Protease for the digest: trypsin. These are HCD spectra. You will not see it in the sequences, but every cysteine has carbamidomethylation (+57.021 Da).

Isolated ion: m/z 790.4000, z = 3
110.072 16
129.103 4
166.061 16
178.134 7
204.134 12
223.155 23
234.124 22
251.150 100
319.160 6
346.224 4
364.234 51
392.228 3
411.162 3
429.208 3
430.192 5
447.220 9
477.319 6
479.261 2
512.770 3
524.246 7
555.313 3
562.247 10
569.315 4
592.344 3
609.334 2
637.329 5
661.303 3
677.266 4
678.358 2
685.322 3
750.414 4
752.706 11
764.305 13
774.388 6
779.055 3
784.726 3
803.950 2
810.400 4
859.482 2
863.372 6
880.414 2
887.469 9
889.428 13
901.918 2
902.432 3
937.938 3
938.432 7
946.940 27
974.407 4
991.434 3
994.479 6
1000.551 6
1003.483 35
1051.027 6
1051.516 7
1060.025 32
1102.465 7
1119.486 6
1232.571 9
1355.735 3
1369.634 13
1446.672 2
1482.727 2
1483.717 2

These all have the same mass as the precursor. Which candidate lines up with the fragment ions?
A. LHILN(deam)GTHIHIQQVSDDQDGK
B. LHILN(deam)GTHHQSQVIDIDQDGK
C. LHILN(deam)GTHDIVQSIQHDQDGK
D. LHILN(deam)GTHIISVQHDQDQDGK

A
b and y ion matches: 26 for A, 17 for B, 16 for C and 19 for D.

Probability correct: 99%
Identified fragments:
ion	m/z
b2	251.150
b3	364.234
y18²⁺	1003.483
y19²⁺	1060.025
y17²⁺	946.940
a2	223.155
immonium H	110.072
y7	764.305
y16²⁺	889.428
y12	1369.634
y2	204.134
y20³⁺	752.706
y5	562.247
y4	447.220
y11	1232.571
b8	887.469
y10-NH3	1102.465
y19-NH3²⁺	1051.516
y17-NH3²⁺	938.432
y10	1119.486
y8	863.372
y3	319.160
y19-H2O²⁺	1051.027
y18-H2O²⁺	994.479
b9	1000.551
b4	477.319
y4-NH3	430.192
b10²⁺	569.315
y9-NH3	974.407
b7	750.414
y1-H2O	129.103
y6	677.266
b3-H2O	346.224
y14²⁺	810.400
y12²⁺	685.322
b5	592.344
p-NH3³⁺	784.726
y9	991.434
y17-H2O²⁺	937.938
int(N(deam)GTH)	411.162
y4-H2O	429.208
y16-H2O²⁺	880.414
int(HILN(deam))	479.261
a8	859.482
y13	1482.727